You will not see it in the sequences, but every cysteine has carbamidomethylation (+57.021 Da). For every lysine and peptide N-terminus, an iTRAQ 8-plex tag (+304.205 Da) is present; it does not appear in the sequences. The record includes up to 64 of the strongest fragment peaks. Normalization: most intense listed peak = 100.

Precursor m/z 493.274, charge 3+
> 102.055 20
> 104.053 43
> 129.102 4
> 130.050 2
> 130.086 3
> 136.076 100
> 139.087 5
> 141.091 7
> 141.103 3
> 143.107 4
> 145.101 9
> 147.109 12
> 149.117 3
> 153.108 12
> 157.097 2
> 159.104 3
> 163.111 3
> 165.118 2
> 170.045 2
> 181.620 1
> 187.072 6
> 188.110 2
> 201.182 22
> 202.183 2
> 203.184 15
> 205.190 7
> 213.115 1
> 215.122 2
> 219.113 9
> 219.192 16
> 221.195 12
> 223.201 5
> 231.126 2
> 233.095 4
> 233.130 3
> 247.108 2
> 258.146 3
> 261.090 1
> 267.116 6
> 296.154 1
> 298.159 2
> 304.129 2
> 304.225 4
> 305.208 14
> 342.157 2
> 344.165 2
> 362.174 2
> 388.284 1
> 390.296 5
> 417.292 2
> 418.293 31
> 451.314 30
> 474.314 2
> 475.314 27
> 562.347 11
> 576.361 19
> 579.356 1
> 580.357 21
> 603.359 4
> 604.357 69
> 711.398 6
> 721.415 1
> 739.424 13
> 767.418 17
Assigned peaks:
136.076	imm(Y)
604.357	b3
104.053	imm(M)
418.293	b1
451.314	y1
475.314	b2
580.357	y2
102.055	imm(E)
576.361	a3
767.418	b4
305.208	cleaved tag
739.424	a4
562.347	y2-18
187.072	GE internal
711.398	y3
390.296	a1
233.095	ME-28 internal
261.090	ME internal
Peptide: LGEYMEK
Conf.: confident
Formula: C52[13C]14H108N14[15N]2O19S | Monoisotopic mass: 1476.8108 Da | Explained intensity: 67% | Backbone bonds with an ion: 6 of 6 | Measured neutral mass: 1476.800 Da | Order taken from the database: none

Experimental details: The sample was taken from Capra hircus. Proteolysis: trypsin. MS/MS acquired on Q Exactive HF.